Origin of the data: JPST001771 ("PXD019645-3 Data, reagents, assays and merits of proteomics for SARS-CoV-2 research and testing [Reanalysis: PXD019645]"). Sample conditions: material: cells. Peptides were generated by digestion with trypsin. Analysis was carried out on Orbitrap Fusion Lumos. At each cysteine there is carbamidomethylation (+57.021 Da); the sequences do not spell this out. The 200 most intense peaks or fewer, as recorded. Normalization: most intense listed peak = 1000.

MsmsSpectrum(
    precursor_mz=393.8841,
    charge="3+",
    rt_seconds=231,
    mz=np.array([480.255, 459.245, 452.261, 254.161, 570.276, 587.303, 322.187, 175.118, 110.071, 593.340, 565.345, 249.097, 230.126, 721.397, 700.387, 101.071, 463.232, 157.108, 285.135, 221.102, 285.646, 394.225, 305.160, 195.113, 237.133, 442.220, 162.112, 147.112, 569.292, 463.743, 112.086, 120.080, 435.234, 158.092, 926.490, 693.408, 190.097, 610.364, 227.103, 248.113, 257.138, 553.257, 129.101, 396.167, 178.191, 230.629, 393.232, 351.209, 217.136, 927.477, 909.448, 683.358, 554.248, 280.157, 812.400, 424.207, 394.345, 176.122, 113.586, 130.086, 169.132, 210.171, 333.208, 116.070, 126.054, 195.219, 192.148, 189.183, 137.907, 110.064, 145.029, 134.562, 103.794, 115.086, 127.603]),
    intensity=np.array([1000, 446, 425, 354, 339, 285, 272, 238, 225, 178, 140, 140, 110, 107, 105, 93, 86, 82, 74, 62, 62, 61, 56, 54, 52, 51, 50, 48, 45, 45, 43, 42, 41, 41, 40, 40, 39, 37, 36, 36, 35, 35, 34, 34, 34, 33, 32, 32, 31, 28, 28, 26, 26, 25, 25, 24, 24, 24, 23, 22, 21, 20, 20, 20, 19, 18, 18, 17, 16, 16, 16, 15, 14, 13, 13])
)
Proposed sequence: RPPEIQHFR - very high, 99%
Mods: none; Cleavages seen: 7 of 8; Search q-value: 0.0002
Fragment assignments: 101.071 is immonium Q | 110.071 is immonium H | 112.086 is immonium R-NH3 | 120.080 is immonium F | 157.108 is y1-H2O | 158.092 is y1-NH3 | 175.118 is y1 | 176.122 is y1 M+1 | 195.113 is int. PP | 227.103 is int. PE | 230.126 is y3²⁺ | 230.629 is y3²⁺ M+1 | 237.133 is b2-NH3 | 254.161 is b2 | 257.138 is int. HF-CO | 285.135 is int. HF | 305.160 is y2-NH3 | 322.187 is y2 | 351.209 is b3 | 442.220 is y3-NH3 | 452.261 is a4 | 459.245 is y3 | 463.232 is b4-NH3 | 463.743 is y7²⁺ | 480.255 is b4 | 565.345 is a5 | 569.292 is y4-H2O | 570.276 is y4-NH3 | 587.303 is y4 | 593.340 is b5 | 683.358 is y5-NH3 | 700.387 is y5 | 721.397 is b6 | 812.400 is y6-NH3 | 909.448 is y7-NH3 | 926.490 is y7